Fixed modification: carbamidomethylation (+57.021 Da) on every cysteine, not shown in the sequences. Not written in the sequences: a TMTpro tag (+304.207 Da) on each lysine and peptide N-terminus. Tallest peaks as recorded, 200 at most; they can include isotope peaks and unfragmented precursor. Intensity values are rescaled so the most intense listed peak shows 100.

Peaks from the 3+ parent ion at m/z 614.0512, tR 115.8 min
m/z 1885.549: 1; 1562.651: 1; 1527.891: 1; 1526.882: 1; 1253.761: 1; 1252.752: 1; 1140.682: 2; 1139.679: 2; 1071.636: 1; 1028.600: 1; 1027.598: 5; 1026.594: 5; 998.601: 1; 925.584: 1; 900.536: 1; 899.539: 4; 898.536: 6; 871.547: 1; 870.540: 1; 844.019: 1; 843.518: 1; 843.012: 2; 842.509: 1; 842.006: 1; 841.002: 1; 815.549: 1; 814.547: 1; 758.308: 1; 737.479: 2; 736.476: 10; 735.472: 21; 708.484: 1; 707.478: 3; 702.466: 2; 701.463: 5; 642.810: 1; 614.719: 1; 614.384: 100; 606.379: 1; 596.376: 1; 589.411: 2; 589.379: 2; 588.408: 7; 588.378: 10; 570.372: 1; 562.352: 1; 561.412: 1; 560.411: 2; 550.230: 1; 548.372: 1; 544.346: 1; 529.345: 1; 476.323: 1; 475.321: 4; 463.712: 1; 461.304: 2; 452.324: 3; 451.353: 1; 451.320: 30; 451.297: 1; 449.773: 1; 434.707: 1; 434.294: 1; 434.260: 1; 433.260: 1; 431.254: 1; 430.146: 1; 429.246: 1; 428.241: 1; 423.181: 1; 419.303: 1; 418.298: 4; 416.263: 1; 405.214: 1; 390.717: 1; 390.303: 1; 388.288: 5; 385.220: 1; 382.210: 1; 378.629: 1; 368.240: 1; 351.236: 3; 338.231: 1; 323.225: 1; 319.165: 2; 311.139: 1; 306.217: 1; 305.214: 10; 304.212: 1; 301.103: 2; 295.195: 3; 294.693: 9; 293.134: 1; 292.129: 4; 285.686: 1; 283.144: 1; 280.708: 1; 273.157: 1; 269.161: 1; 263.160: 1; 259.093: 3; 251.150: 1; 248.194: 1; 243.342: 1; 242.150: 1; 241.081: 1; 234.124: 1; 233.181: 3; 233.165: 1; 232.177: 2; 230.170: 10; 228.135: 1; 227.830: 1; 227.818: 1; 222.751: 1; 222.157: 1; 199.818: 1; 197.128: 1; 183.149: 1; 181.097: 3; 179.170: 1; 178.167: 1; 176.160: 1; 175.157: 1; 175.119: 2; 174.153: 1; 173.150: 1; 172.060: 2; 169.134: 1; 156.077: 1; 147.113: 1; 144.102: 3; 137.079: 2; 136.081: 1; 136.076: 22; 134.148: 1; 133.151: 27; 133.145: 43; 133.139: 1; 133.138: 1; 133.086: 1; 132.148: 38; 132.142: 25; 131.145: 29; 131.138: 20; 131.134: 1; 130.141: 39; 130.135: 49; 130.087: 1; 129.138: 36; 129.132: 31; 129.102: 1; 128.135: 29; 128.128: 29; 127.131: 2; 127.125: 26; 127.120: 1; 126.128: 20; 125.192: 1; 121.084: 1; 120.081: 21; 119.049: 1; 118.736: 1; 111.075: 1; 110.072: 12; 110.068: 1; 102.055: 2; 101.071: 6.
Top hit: LGLFYQLLHK (confident, 99%)
PTMs: only the fixed ones | Formula: C77[13C]14H144N16[15N]4O19 | Monoisotopic mass: 1839.1268 Da | Precursor mass error: +2.7 ppm | Explained intensity: 78% | Backbone bonds with an ion: 9 of 9 | Source protein: 2-hydroxyacyl-CoA lyase 2 (ILVBL, A1L0T0) | Location: 36-45 | Measured neutral mass: 1839.132 Da | Residues the ladder does not order: none
Ion assignments: y1 451.320, y2 588.378, y2(2+) 294.693, y3 701.463, y3(2+) 351.236, y4 814.547, b1 418.298, b2 475.321, b3 588.408, b4 735.472, b5 898.536, b6 1026.594, b7 1139.679, b8 1252.752, y1-17 434.294, y2-18 570.372, y5-17 925.584, a1 390.303, a3 560.411, a4 707.478, a5 870.540, a6 998.601, internal QL 242.150, internal LH 251.150, internal FY-28 283.144, internal YQ 292.129, internal FY 311.139, internal YQL 405.214, Imm-Q 101.071, Imm-H 110.072, Imm-F 120.081, Imm-Y 136.076, intact tag 305.214, reporter 126.128, reporter 127.120, reporter 127.125, reporter 127.131, reporter 128.128, reporter 128.135, reporter 129.132, reporter 129.138, reporter 130.135, reporter 130.141, reporter 131.134, reporter 131.138, reporter 131.145, reporter 132.142, reporter 132.148, reporter 133.138, reporter 133.139, reporter 133.145, reporter 133.151, reporter 134.148, Imm-H+i 111.075, Imm-F+i 121.084, Imm-Y+i 137.079, internal YQ+i 293.134, y2(2+)+i 295.195, intact tag+i 306.217, b1+i 419.303, y1+i 452.324, b2+i 476.323, a3+i 561.412, y2+i 589.379, b3+i 589.411, y3+i 702.466, a4+i 708.484, b4+i 736.476, b4+2i 737.479, y4+i 815.549, a5+i 871.547, b5+i 899.539, b5+2i 900.536, b6+i 1027.598, b6+2i 1028.600, b7+i 1140.682, b8+i 1253.761

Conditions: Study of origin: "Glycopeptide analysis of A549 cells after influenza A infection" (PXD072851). Experimental condition: organism: Homo sapiens; influenza A virus; strain: A549; material: cells; fraction: F13. Proteins were subjected to digestion with trypsin. Peptides were fragmented with HCD.